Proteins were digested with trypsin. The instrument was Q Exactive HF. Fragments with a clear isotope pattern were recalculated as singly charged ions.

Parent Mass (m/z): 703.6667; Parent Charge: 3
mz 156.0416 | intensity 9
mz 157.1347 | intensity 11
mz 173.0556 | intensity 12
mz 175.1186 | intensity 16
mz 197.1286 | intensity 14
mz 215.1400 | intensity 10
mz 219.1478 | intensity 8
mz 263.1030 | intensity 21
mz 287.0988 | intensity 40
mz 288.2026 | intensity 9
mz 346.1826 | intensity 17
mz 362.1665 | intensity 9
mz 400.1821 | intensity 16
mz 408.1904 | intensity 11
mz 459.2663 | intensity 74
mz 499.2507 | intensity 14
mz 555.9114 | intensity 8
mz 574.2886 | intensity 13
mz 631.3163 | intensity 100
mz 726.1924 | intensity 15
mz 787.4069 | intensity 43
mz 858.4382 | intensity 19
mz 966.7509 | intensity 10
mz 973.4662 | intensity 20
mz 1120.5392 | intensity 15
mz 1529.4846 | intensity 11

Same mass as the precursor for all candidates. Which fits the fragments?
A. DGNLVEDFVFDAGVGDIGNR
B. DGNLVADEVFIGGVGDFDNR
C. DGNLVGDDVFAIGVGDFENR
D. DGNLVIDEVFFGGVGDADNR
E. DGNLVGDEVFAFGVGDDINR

DGNLVEDFVFDAGVGDIGNR, option A. For the b and y ions, the match counts are 13 for A, 5 for B, 5 for C, 5 for D and 5 for E.

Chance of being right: 0.99
Ion assignments:
mz,ion
631.3163,y6
459.2663,y4
787.4069,y8
287.0988,b3
263.1030,int DF
973.4662,y10
858.4382,y9
346.1826,y3
175.1186,y1
400.1821,b4
1120.5392,y11
499.2507,b5
574.2886,y5
173.0556,b2